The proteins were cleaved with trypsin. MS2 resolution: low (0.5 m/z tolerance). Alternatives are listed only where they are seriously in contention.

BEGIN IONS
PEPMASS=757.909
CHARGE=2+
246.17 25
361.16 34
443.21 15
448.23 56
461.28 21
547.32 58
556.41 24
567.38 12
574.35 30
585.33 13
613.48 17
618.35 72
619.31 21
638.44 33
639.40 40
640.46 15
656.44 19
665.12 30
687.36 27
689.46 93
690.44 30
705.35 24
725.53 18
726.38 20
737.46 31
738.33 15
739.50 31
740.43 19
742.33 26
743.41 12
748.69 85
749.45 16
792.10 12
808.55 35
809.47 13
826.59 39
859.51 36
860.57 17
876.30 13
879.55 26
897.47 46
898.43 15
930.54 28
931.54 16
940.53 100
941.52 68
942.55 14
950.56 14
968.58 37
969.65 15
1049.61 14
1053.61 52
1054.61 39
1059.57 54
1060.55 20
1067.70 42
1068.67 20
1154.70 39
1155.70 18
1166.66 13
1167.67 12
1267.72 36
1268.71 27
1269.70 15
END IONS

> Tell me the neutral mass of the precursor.
1513.803 Da. Working: subtract the proton mass 1.00728 from the m/z, then multiply by 2.

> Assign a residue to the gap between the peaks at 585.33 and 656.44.
The gap equals 71.11 and corresponds to alanine (A), which has a residue mass of 71.04.

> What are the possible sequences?
SVLGVEAVAAAVSDAR
Reliability: secure

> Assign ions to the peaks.
246.17: y2
361.16: y3
448.23: y4
547.32: y5
567.38: b6-H2O
585.33: b6
618.35: y6
619.31: y6 13C
638.44: b7-H2O
656.44: b7
665.12: y14++
689.46: y7
690.44: y7 13C
737.46: b8-H2O
738.33: b8-H2O 13C
748.69: precursor-H2O++
826.59: b9
859.51: y9
860.57: y9 13C
879.55: b10-H2O
897.47: b10
898.43: b10 13C
930.54: y10
931.54: y10 13C
950.56: b11-H2O
968.58: b11
969.65: b11 13C
1049.61: b12-H2O
1059.57: y11
1060.55: y11 13C
1067.70: b12
1068.67: b12 13C
1154.70: b13
1155.70: b13 13C
1269.70: b14

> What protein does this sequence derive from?
TRAM domain-containing protein (CHLRE_12g501100v5, A0A2K3D379), residues 566 to 581.

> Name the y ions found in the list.
y2, y3, y4, y5, y6, y7, y9, y10, y11 and y14.

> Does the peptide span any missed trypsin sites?
Count: 0.

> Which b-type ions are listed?
b6, b7, b9, b10, b11, b12, b13 and b14.